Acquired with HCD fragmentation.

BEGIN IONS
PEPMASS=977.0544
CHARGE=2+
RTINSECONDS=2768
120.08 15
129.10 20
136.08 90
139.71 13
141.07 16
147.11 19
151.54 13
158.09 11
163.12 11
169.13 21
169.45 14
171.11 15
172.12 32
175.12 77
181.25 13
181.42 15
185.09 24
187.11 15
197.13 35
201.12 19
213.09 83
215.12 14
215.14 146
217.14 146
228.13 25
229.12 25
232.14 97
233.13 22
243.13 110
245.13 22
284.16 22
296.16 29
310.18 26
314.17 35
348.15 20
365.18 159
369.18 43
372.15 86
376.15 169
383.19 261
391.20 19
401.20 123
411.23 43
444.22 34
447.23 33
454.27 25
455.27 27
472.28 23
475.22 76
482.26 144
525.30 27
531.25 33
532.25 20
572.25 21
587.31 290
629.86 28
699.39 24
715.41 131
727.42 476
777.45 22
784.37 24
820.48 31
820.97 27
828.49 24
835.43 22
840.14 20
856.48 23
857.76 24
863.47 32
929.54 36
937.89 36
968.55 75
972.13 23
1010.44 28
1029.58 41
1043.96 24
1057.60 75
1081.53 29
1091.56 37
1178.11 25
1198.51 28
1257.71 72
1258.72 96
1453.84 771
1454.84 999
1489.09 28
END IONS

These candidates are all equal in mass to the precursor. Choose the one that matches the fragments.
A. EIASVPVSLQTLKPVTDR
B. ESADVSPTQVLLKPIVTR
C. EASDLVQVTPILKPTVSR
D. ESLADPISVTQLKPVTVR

A
The matched b and y ions number 14 for A, 1 for B, 1 for C and 2 for D.

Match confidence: 0.99
Interpreted peaks: 175.12 y1, 391.20 y3, 587.31 y5, 715.41 y6, 828.49 y7, 929.54 y8, 1057.60 y9, 1257.71 y11, 1453.84 y13, 727.42 y13++, 820.48 y15++, 243.13 b2, 314.17 b3, 401.20 b4, 158.09 y1-NH3, 296.16 b3-H2O, 383.19 b4-H2O, 482.26 b5-H2O, 215.14 a2, 968.55 parent-NH3++, 169.13 int. VP-CO, 187.11 int. SV, 197.13 int. VP, 201.12 int. SL, 284.16 int. SVP, 1258.72 y11 M+1, 1454.84 y13 M+1